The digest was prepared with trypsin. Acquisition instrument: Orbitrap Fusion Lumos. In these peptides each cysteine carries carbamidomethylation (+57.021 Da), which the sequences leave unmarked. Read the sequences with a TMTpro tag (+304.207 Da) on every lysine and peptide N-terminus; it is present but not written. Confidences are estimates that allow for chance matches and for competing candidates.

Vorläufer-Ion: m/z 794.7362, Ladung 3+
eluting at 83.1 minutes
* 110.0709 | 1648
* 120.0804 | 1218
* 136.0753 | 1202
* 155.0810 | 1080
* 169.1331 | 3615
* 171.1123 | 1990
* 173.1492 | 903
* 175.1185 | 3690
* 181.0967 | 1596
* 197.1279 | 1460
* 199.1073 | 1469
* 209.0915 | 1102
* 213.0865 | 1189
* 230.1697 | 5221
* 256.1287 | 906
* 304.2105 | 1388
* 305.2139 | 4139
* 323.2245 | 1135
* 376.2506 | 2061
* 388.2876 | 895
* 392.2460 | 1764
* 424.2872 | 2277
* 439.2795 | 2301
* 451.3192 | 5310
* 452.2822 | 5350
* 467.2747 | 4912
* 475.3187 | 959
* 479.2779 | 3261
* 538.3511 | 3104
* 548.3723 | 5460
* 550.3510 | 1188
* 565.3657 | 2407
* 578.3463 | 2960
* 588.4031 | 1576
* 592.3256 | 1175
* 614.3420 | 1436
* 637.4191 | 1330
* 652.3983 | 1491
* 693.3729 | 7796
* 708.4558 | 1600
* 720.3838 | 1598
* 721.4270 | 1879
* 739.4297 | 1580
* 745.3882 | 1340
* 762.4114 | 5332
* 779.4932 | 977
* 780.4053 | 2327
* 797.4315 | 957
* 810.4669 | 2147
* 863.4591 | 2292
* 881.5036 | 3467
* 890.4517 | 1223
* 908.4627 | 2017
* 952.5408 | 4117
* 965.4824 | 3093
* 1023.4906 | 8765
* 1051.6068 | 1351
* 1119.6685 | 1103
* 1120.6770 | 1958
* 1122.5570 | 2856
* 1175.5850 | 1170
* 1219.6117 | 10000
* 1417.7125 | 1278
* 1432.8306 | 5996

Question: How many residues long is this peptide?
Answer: 19 amino acid residues.

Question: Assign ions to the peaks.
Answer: 175.1185 y1, 762.4114 y6, 863.4591 y7, 1023.4906 y8, 1122.5570 y9, 1219.6117 y10, 1417.7125 y12, 392.2460 b1, 479.2779 b2, 578.3463 b3, 693.3729 b4, 780.4053 b5, 908.4627 b6, 965.4824 b7, 745.3882 y6-NH3, 890.4517 b6-H2O, 550.3510 a3, 256.1287 int GPT, 120.0804 Imm-F, 305.2139 intact tag

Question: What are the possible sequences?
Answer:
  SSVDSQGPTPVCTPTFLER	0.99